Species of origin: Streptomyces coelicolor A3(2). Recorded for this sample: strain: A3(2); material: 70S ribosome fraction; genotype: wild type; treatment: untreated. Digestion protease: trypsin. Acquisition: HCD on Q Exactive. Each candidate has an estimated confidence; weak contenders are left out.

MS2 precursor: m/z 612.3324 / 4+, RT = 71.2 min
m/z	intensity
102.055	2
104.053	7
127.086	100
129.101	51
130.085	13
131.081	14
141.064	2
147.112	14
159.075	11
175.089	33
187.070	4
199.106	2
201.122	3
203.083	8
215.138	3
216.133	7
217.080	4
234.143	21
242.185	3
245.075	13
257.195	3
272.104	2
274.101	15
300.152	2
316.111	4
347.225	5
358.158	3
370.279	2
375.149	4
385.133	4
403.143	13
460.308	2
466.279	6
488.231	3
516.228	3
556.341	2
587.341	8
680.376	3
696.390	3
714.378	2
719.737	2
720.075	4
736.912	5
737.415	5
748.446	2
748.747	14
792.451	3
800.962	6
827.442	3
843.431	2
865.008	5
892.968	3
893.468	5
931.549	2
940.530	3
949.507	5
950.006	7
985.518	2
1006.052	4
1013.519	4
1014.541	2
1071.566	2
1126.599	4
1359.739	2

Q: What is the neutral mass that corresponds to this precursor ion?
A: M = (m/z − 1.00728) × 4 = 2445.300 Da.

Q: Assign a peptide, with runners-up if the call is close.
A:
#1 AMSADEIKKLADLESREVLLSK | 99%

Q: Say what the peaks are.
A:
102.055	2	E immonium
104.053	7	M immonium
127.086	100	?
129.101	51	y1-H2O
130.085	13	y1-NH3
131.081	14	?
141.064	2	?
147.112	14	y1
159.075	11	?
175.089	33	a2
187.070	4	?
199.106	2	?
201.122	3	?
203.083	8	b2
215.138	3	?
216.133	7	y2-H2O
217.080	4	?
234.143	21	y2
242.185	3	?
245.075	13	?
257.195	3	?
272.104	2	b3-H2O
274.101	15	SAD internal
300.152	2	LAD internal
316.111	4	ADE internal
347.225	5	y3
358.158	3	DEI internal
370.279	2	IKK internal
375.149	4	?
385.133	4	?
403.143	13	SADE internal
460.308	2	y4
466.279	6	y8 2+
488.231	3	?
516.228	3	?
556.341	2	?
587.341	8	y10 2+
680.376	3	y12 2+
696.390	3	?
714.378	2	?
719.737	2	y19 3+
720.075	4	y19 3+ isotope
736.912	5	y13 2+
737.415	5	y13 2+ isotope
748.446	2	?
748.747	14	y20 3+
792.451	3	y14-NH3 2+
800.962	6	y14 2+
827.442	3	?
843.431	2	?
865.008	5	y15 2+
892.968	3	?
893.468	5	?
931.549	2	y8
940.530	3	?
949.507	5	?
950.006	7	?
985.518	2	?
1006.052	4	?
1013.519	4	?
1014.541	2	?
1071.566	2	?
1126.599	4	?
1359.739	2	y12

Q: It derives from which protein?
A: Large ribosomal subunit protein uL10 (rplJ, P41103), residues 114 to 135.

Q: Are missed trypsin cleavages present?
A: Missed sites: 3, after K8, K9 and R16.

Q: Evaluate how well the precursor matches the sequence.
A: The theoretical value, m/z 612.3360, yields a relative error of -5.9 ppm.

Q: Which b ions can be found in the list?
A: b2.